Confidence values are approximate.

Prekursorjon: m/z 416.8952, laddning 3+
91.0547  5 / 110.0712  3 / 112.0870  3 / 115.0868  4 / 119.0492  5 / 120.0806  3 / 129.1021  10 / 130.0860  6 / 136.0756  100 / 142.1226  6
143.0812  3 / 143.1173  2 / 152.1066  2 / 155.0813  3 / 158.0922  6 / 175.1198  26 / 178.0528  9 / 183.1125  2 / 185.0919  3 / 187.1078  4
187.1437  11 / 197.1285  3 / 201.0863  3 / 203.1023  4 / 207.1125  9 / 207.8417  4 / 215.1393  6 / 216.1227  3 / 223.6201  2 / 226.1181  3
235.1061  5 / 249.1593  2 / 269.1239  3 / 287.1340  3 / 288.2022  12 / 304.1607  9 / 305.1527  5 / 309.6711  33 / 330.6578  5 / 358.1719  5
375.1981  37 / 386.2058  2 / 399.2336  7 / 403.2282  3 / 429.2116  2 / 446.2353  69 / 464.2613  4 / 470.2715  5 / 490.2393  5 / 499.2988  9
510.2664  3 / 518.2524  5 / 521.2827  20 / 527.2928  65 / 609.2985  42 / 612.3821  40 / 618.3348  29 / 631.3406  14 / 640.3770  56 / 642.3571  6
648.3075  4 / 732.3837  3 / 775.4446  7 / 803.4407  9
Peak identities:
112.0870  immonium R-NH3
115.0868  int. AA-CO
136.0756  immonium Y
143.0812  int. AA
158.0922  y1-NH3
175.1198  y1
201.0863  int. EA
207.1125  int. YA-CO
223.6201  y4++
235.1061  int. YA
287.1340  y2-NH3
304.1607  y2
305.1527  y5++
358.1719  y3-NH3
375.1981  y3
399.2336  b3
429.2116  y4-NH3
446.2353  y4
470.2715  b4
499.2988  a5
510.2664  b5-NH3
527.2928  b5
609.2985  y5
612.3821  a6
640.3770  b6
775.4446  a7
803.4407  b7
Leading candidate: RIEAGLYAAER (99%)
Theoretical neutral mass: 1247.6622 Da
Precursor error: +1.2 ppm
Explained intensity: 69%
Bonds covered: 8 of 10
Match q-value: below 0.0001
Protein match: RNA polymerase sigma factor SigA (sigA, A0A9R0NUY9)
Residues: 191-201
Species: Amycolatopsis mediterranei
Measured neutral mass: 1247.664 Da
Order not shown by the fragments: R1-E3

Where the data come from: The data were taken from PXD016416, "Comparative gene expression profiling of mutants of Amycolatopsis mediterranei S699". The sample was taken from Amycolatopsis mediterranei S699. Recorded for this sample: material: cells. Digestion: trypsin. Note that the instrument was Q Exactive.